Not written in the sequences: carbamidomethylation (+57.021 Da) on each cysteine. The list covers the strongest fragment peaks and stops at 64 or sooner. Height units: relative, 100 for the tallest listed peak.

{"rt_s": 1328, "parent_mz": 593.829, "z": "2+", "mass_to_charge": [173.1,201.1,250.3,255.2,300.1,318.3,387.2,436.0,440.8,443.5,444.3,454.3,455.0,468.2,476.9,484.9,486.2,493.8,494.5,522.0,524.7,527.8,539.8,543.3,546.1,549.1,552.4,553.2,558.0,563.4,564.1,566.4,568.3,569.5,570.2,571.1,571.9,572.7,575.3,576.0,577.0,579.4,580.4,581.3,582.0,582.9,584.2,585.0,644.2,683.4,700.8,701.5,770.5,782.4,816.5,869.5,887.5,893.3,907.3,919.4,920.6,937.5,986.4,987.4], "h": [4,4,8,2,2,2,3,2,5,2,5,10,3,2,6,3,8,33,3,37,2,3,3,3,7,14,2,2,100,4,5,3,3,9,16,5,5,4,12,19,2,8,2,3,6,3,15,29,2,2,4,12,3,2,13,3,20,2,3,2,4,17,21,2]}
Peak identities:
173.1 → a2
201.1 → b2
250.3 → y2
387.2 → y3
444.3 → y4
468.2 → b5-H2O
486.2 → b5
493.8 → y10++
543.3 → b6
585.0 → prec-H2O++
683.4 → y7-H2O
701.5 → y7
816.5 → y8
869.5 → y9-H2O
887.5 → y9
937.5 → b10
986.4 → y10
987.4 → y10 M+1
Best match: TVVADGSLGHPK(+6.02)
Posterior probability: 99%
Matched intensity: 35%; Cleavages seen: 8 of 11; Protein: Isoform 7 of PALM2-AKAP2 fusion protein (Pakap, O54931-7); Residues: 219-230; Species: Mus musculus; Observed mass: 1185.643 Da

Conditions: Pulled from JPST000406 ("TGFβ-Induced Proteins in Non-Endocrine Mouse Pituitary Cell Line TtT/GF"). Organism of origin: Mus musculus. The study asks which proteins are induced by TGFβ in the mouse pituitary cell line TtT/GF, which has folliculostellate and pericyte-like properties. SILAC was used: vehicle-treated cells in light medium were mixed with heavy-labelled cells treated with TGFβ or with the TGFβ receptor I inhibitor SB431542, in three experiments, with fractionated samples measured twice. Sample conditions: strain: TtT/GF; material: cultured cells; silac mix: vehicle (light) and SB431542 TGFβ receptor I inhibitor (heavy); fraction: fraction 15. Protease for the digest: trypsin. For these measurements the instrument was LTQ Orbitrap. The fragment scans are low resolution (about ±0.5 m/z).